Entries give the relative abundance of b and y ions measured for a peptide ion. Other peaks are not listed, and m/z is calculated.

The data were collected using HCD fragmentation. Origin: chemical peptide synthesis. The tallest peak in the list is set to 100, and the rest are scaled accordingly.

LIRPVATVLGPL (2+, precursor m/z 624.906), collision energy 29
132.1019 5 y_1
227.1754 2 b_2
229.1547 100 y_2
286.1761 45 y_3
376.2449 4 b_7 2+
383.2765 14 b_3
399.2602 13 y_4
425.7791 6 b_8 2+
482.3211 6 b_9 2+
498.3286 3 y_5
510.8318 4 b_10 2+
579.3977 3 b_5
599.3763 1 y_6
650.4348 6 b_6
751.4825 13 b_7
850.5509 39 b_8
866.5346 4 y_9
963.6349 60 b_9
1020.6564 86 b_10

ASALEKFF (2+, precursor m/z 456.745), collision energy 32
159.0764 100 b_2
166.0863 56 y_1
230.1135 14 b_3
313.1547 36 y_2
342.1918 20 y_5 2+
343.1976 8 b_4
421.2263 4 y_7 2+
441.2496 79 y_3
570.2922 74 y_4
683.3763 57 y_5
747.4036 11 b_7
754.4134 30 y_6
841.4454 8 y_7

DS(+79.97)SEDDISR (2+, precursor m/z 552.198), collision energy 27
175.1190 16 y_1
262.1510 49 y_2
283.0326 9 b_2
375.2350 26 y_3
411.1854 4 y_7 2+
490.2620 30 y_4
605.2889 100 y_5
734.3315 58 y_6
821.3635 29 y_7

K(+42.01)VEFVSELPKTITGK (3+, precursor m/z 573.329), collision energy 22
270.1812 16 b_2
372.7343 4 y_7 2+
399.2238 4 b_3
429.2764 3 y_8 2+
537.3137 6 y_10 2+
546.2922 2 b_4
586.8479 7 y_11 2+
645.3607 2 b_5
660.3821 16 y_12 2+
724.9034 100 y_13 2+
744.4614 6 y_7
774.4376 11 y_14 2+
861.4352 2 b_7
1073.6201 2 y_10

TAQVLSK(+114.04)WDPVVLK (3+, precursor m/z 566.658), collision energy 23
147.1128 23 y_1
173.0921 49 b_2
260.1969 14 y_2
278.1969 11 y_5 2+
301.1506 21 b_3
335.7103 7 y_6 2+
359.2653 8 y_3
400.2191 13 b_4
513.3031 8 b_5
549.8190 11 y_8 2+
555.3865 59 y_5
572.2933 27 b_9 2+
593.3350 25 y_9 2+
600.3351 11 b_6
649.8770 36 y_10 2+
670.4134 33 y_6
699.4112 45 y_11 2+
719.8881 8 b_12 2+
763.4405 100 y_12 2+
776.4301 11 b_13 2+
798.9590 14 y_13 2+
842.4730 13 b_7
856.4927 39 y_7